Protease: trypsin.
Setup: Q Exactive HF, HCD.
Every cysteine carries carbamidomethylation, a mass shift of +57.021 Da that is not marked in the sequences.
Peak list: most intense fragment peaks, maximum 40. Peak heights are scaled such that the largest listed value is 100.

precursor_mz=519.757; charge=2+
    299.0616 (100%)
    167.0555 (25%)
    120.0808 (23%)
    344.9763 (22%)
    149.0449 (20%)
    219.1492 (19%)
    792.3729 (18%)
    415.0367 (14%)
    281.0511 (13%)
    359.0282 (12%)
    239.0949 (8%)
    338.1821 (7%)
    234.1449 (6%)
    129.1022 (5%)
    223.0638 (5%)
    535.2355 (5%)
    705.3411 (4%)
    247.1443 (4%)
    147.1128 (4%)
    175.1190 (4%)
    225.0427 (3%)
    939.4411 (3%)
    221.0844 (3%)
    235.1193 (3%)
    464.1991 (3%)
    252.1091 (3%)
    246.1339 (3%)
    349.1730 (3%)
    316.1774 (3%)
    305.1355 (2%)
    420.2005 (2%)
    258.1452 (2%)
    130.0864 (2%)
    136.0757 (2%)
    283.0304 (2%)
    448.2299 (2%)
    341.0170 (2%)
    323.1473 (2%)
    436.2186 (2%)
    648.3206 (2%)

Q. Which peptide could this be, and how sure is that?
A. VFSGLADDSK, 0.90

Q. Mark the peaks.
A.
| m/z | ion |
|---|---|
| 120.0808 | F immonium |
| 129.1022 | y1-H2O |
| 130.0864 | y1-NH3 |
| 147.1128 | y1 |
| 219.1492 | a2 |
| 234.1449 | y2 |
| 247.1443 | b2 |
| 258.1452 | internal-SGL |
| 349.1730 | y3 |
| 464.1991 | y4 |
| 535.2355 | y5 |
| 648.3206 | y6 |
| 705.3411 | y7 |
| 792.3729 | y8 |
| 939.4411 | y9 |

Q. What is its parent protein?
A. Zona pellucida sperm-binding protein 2 (ZP2, Q05996), residues 167 to 176.

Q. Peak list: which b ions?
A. b2.

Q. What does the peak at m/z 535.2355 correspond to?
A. The ion y5 gives the peak at m/z 535.2355; it corresponds to the last 5 residues (ADDSK), charge 1+.